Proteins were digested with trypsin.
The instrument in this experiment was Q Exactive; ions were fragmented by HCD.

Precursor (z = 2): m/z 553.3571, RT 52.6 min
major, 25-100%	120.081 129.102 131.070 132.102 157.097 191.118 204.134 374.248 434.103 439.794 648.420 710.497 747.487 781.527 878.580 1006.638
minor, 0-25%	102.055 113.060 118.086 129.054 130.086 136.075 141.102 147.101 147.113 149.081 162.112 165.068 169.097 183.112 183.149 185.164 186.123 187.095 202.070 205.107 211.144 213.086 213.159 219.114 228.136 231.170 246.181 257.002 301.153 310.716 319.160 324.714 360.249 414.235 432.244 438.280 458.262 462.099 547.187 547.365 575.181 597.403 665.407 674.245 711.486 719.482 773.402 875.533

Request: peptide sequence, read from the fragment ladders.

Precursor neutral mass is 1104.700 Da (m/z 553.3571, charge state 2+).

y ions read from the C-terminal end; the starting point is water plus a proton (19.018):
y1 132.102: +113.084 = L/I
y2 231.170: +99.068 = V
y ion 597.403: +366.233 = a stretch that the mass alone does not identify
y ion 710.497: +113.094 = L/I
y ion 781.527: +71.030 = A
y ion 878.580: +97.053 = P
y ion 1006.638: +128.058 = a mass that would fit Q, or A + G
What remains between the final y ion and the whole peptide (MH+)? 99.07 = V

b ladder, starting at 1.007 for a proton, read from the N-terminus:
b ion 157.097: +156.090 = a mass that would fit R, or G + V
b ion 228.136: +71.039 = A
b ion 665.407: +437.271 = a stretch that the mass alone does not identify

Across the two ladders, b 157.097 to the complement of y 1006.638: 57.02 = G
Across the two ladders, b 665.407 to the complement of y 597.403: 156.10 = R
Across the two ladders, b 665.407 to the complement of y 231.170: 210.14 = a mass that would fit L/I + P

Combined: VGAPALR[210.14]VL. These steps give only the mass of each gap. Leu and Ile weigh the same, so both are written L.

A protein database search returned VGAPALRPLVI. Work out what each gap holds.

PL weighs 210.137, for the gap of 210.14.
Total: 1104.702 Da calculated, 1104.700 Da from the precursor.

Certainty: 99%
Fragment assignments: 132.102 is y1; 231.170 is y2; 597.403 is y5; 710.497 is y6; 781.527 is y7; 878.580 is y8; 439.794 is y8++; 1006.638 is y10; 157.097 is b2; 228.136 is b3; 665.407 is b7; 438.280 is b9++; 213.159 is y2-H2O; 129.102 is a2; 648.420 is int. PALRPL